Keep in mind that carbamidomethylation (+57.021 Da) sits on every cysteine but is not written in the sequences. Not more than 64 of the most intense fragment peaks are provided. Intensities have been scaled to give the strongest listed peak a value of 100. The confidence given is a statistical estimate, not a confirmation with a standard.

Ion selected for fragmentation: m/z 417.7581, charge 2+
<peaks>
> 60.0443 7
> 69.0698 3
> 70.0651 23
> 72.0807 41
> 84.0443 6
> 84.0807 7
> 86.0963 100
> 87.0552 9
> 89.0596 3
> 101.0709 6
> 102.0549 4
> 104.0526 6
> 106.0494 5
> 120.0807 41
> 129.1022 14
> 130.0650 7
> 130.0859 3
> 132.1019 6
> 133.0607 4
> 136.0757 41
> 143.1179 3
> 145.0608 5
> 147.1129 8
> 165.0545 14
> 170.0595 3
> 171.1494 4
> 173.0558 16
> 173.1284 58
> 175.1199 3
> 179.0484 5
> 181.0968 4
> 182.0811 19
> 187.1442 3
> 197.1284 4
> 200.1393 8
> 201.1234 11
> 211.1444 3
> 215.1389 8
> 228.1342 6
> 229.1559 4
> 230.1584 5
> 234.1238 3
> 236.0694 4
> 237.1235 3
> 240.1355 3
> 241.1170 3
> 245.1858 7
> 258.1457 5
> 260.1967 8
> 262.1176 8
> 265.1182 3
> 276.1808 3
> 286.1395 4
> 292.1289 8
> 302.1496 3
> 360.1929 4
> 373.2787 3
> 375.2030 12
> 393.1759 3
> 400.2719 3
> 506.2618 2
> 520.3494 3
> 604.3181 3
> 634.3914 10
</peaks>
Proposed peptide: SLNFLLK [strong]
Mods: none; Elemental formula: C40H67N9O10; Calculated monoisotopic mass: 833.5011 Da; Share of listed intensity explained: 46%; Precursor neutral mass: 833.502 Da
Peaks accounted for:
147.1129	y1
260.1967	y2
373.2787	y3
520.3494	y4
634.3914	y5
201.1234	b2
129.1022	y1-H2O
130.0859	y1-NH3
60.0443	a1
173.1284	a2
375.2030	internal LNF
84.0807	immonium K-NH3
86.0963	immonium L/I
87.0552	immonium N
120.0807	immonium F

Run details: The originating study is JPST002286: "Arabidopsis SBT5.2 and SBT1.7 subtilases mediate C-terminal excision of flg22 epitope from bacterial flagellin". The peptides come from proteins digested with trypsin. Instrument used: Q Exactive. Fragmentation used: HCD.